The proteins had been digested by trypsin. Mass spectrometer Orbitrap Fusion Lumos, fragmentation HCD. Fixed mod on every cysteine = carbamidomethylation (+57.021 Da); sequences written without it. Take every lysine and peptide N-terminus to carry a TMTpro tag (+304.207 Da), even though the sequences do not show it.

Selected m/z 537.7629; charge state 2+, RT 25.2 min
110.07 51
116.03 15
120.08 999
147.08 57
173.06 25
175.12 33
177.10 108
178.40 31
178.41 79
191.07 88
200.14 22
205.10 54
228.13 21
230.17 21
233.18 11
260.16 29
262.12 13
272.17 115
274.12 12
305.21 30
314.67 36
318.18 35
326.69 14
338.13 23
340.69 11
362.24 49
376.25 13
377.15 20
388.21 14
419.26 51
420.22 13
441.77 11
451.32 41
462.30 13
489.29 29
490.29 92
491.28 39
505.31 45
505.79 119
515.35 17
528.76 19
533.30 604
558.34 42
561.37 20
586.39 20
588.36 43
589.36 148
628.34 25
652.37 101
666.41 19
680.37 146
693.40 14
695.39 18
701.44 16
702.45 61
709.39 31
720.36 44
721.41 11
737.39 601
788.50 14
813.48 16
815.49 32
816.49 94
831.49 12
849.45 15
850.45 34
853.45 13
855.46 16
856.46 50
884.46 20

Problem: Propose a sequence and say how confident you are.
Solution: GGNFGFGD - 98%

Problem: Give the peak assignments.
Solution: y2 +GD 191.07, y3 +F 338.13, b1 +G 362.24, b2 +G 419.26, b3 +N 533.30, b4 +F 680.37, b5 +G 737.39, b6 +F 884.46, y1-18 116.03, y2-18 173.06, y4-18 377.15, b5-17 720.36, a3 505.31, a4 652.37, a5 709.39, a6 856.46, p-18^2 528.76, int FG-28 177.10, int FG 205.10, int NF 262.12, immonium F 120.08, tag ion 305.21

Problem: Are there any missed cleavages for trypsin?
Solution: Count: 0.

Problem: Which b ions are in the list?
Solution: b1, b2, b3, b4, b5 and b6.